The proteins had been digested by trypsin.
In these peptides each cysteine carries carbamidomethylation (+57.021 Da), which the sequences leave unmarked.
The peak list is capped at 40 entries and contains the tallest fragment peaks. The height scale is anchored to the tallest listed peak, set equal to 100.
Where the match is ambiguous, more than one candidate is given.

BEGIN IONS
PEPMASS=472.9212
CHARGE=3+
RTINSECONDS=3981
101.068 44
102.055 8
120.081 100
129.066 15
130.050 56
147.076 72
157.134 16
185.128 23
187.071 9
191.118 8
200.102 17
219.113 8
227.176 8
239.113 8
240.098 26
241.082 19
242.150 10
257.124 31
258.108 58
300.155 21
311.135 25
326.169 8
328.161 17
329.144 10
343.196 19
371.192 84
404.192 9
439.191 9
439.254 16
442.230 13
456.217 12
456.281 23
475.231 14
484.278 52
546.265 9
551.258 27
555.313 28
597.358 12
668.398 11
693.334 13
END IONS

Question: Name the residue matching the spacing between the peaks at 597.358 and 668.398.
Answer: A difference of 71.040 is observed; it matches alanine (A), residue mass 71.037.

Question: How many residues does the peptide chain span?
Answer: 13 residues in total.

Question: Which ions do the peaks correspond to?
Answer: 147.076 = y1 | 185.128 = b2 | 242.150 = b3 | 371.192 = b4 | 484.278 = b5 | 597.358 = b6 | 668.398 = b7 | 129.066 = y1-H2O | 130.050 = y1-NH3 | 257.124 = y2-H2O | 258.108 = y2-NH3 | 328.161 = y3-H2O | 329.144 = y3-NH3 | 456.217 = y4-H2O | 157.134 = a2 | 343.196 = a4 | 456.281 = a5 | 187.071 = GE internal | 191.118 = AF-CO internal | 200.102 = QA internal | 219.113 = AF internal | 227.176 = II internal | 300.155 = GEI internal | 404.192 = FQQ internal | 475.231 = AFQQ internal | 102.055 = Imm-E | 120.081 = Imm-F

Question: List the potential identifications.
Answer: IAGEIIAFQQAQQ
Estimated confidence: secure

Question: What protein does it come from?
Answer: Phosphoribosylglycinamide formyltransferase (SMACR_01524, A0A8S8ZE10), residues 220 to 232.